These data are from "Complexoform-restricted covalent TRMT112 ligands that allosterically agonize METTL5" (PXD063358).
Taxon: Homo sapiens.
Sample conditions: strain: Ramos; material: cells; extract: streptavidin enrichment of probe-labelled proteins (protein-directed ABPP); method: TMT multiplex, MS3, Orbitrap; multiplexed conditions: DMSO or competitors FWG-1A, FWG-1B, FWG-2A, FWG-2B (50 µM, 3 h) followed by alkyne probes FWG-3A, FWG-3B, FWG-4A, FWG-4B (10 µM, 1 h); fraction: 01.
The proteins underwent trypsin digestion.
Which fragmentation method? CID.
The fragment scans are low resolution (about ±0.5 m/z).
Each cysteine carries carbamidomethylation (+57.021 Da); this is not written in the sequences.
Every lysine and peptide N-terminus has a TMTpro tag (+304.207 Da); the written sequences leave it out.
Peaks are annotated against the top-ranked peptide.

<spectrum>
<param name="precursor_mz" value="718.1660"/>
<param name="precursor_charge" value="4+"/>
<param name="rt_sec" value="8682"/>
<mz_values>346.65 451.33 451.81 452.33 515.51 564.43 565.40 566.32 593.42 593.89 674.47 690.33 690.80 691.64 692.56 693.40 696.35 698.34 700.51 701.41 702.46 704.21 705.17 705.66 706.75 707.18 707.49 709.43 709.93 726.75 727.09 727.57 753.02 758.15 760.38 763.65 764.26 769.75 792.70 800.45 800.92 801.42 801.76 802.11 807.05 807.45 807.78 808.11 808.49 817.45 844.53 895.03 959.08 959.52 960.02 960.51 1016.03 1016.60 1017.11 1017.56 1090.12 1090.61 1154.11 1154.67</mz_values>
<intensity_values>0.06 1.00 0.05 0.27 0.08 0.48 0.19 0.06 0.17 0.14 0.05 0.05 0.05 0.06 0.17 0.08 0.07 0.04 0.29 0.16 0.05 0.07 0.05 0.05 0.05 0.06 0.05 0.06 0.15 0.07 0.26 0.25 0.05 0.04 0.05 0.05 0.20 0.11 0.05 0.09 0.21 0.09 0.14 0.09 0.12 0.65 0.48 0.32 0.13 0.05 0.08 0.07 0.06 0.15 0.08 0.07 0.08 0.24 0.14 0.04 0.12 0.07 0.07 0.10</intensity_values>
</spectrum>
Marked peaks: y1 = 451.33 | y2 = 564.43 | y2 isotope = 565.40 | b8 2+ = 593.42 | y3-H2O = 674.47 | y3 = 692.56 | y3 isotope = 693.40 | b12 2+ = 800.92 | b5 = 817.45 | b15 2+ = 959.52 | b16 2+ = 1016.03
Sequences that fit: {"DLGNLVLRPFGLSTENFQIK": 0.99}
Modified residues: only the fixed ones
Elemental formula: C119[13C]14H215N29[15N]4O36
Theoretical neutral mass: 2868.6359 Da
Error: -0.3 ppm
Explained intensity: 29%
Backbone bonds with an ion: 8 of 19
From protein: Tetratricopeptide repeat protein 1 (TTC1, Q99614)
Observed mass: 2868.635 Da
Order taken from the database: D1-L5, V6-R8, P9-L12, S13-E15